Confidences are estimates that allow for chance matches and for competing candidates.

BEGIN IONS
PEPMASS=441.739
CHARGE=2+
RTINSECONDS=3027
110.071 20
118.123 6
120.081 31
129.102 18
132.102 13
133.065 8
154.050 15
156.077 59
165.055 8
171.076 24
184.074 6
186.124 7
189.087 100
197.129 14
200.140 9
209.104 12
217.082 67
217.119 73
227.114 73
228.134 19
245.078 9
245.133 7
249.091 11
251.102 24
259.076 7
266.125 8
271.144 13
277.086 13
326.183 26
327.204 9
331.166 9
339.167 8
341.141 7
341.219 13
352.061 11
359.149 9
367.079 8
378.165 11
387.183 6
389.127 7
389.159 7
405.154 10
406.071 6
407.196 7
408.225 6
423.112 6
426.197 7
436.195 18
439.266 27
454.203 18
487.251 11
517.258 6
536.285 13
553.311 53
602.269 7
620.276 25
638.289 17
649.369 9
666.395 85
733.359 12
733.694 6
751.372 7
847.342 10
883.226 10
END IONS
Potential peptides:
1) SELNLVAH [99%]
Calculated monoisotopic mass: 881.4607 Da; Bonds covered: 6 of 7; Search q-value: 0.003; Protein: Synapsin-2 (SYN2, Q92777); Residues: 149-156; Precursor neutral mass: 881.463 Da; Order taken from the database: S1-E2
Marked peaks:
- y1, 156.077
- y2, 227.114
- y3, 326.183
- y4, 439.266
- y5, 553.311
- y6, 666.395
- b2, 217.082
- y2-H2O, 209.104
- y5-NH3, 536.285
- y6-NH3, 649.369
- b4-H2O, 426.197
- a2, 189.087
- LN-CO internal, 200.140
- LN internal, 228.134
- NLV internal, 327.204
- LNL internal, 341.219
- imm H, 110.071

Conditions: Species sampled: Homo sapiens. Sample details: material: primary tumor tissue (large intestine); clinical group: colorectal adenocarcinoma; extract: HLA class I peptides (W6/32 immunoprecipitation). The samples were not digested with a protease. Recorded on Orbitrap Ascend.